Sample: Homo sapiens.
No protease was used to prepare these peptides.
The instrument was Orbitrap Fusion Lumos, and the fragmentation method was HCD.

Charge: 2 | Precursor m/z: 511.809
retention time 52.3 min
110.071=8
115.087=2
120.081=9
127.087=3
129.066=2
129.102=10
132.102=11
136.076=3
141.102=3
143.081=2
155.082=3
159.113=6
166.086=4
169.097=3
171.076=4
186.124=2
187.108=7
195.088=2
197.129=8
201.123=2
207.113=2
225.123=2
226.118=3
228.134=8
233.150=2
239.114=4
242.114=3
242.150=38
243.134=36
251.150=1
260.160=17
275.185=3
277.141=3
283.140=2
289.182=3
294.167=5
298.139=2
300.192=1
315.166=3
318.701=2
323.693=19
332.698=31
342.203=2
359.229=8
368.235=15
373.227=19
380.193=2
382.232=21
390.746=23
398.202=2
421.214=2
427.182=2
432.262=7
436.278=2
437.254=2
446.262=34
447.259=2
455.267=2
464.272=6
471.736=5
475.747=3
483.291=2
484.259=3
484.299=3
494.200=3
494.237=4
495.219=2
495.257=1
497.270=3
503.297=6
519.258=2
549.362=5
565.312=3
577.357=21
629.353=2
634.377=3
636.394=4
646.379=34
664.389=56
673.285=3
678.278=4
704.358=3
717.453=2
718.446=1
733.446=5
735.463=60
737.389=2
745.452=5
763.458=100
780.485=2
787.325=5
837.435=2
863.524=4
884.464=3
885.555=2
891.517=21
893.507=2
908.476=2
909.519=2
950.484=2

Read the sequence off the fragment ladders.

Precursor: m/z 511.809; charge: 2+; neutral mass: 1021.603 Da.

The y series goes from the C-terminus, and its starting value is water plus a proton (19.018):
y1 132.102: +113.084 = L/I
y2 260.160: +128.058 = Q
y3 359.229: +99.069 = V
y4 446.262: +87.033 = S
y? 885.555: +439.293 = an open gap
Intact peptide (MH+) less the final y ion: 137.06 = H

b ladder as read from the N-terminus, with a proton (1.007) as the base:
b2 294.167: +293.160 = tentatively H + R, order unknown
b4 464.272: +170.105 = tentatively A + V, or G + L/I, order unknown
b5 577.357: +113.085 = L/I
b6 664.389: +87.032 = S
b7 763.458: +99.069 = V
b8 891.517: +128.059 = Q
From the last b ion to the whole peptide (MH+, less water): 113.08 = L/I

The complement of y 885.555 lies 156.10 from b 294.167: R

Combined: HR[170.105 Da]LSVQL. These steps give only the mass of each gap. Any L could be I.

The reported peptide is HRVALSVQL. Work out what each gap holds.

VA weighs 170.106, for the gap of 170.105.
Peptide mass: 1021.603 Da (calculated).

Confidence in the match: almost certain, 99%
Explained peaks: 110.07: imm(H), 132.10: y1, 159.11: internal SV-CO, 169.10: internal SV-H2O, 187.11: internal SV, 201.12: internal LS, 228.13: internal VQ, 242.15: y2-H2O, 243.13: y2-NH3, 260.16: y2, 277.14: b2-NH3, 289.18: b5 2+, 294.17: b2, 300.19: internal LSV, 315.17: internal SVQ, 323.69: b6-H2O 2+, 332.70: b6 2+, 342.20: y3-NH3, 359.23: y3, 373.23: b7-H2O 2+, 382.23: b7 2+, 436.28: a4, 437.25: b8-H2O 2+, 446.26: y4, 464.27: b4, 503.30: precursor-NH3 2+, 549.36: a5, 577.36: b5, 636.39: a6, 646.38: b6-H2O, 664.39: b6, 735.46: a7, 745.45: b7-H2O, 763.46: b7, 863.52: a8, 885.56: y8, 891.52: b8